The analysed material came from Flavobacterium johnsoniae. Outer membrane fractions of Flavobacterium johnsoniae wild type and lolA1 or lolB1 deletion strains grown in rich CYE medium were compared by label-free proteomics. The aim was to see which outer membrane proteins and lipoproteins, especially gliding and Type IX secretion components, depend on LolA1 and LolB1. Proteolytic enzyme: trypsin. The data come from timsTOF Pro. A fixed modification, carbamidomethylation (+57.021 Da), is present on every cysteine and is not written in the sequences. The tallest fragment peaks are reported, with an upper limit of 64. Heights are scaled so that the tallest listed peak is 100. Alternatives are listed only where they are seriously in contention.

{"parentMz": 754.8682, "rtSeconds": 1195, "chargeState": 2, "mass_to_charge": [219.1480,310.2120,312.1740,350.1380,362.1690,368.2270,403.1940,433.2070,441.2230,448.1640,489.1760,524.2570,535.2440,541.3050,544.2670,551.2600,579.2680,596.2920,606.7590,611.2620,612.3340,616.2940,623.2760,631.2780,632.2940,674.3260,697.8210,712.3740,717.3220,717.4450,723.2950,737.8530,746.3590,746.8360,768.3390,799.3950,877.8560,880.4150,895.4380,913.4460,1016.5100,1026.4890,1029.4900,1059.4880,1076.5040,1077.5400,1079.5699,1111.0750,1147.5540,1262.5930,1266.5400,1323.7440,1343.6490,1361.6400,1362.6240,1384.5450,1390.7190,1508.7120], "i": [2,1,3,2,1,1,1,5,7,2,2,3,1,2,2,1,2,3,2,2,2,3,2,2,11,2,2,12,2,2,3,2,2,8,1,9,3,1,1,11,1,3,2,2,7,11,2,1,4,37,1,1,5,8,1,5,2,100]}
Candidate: FVN[Deamidated]AYNSTAVEHR
How sure: high
Modifications: deamidation on N3
Formula: C66H97N19O22
Explained intensity: 68%
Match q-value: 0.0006
Species: Flavobacterium johnsoniae
Peak identities:
312.1740	y2+
441.2230	y3+
712.3740	y6+
799.3950	y7+
913.4460	y8+
1076.5040	y9+
1147.5540	y10+
1262.5930	y11+
1361.6400	y12+
362.1690	b3+
433.2070	b4+
895.4380	y8-H2O+
1059.4880	y9-NH3+
623.2760	y11-NH3++
1343.6490	y12-H2O+
219.1480	a2+
746.3590	precursor-NH3++
1508.7120	precursor+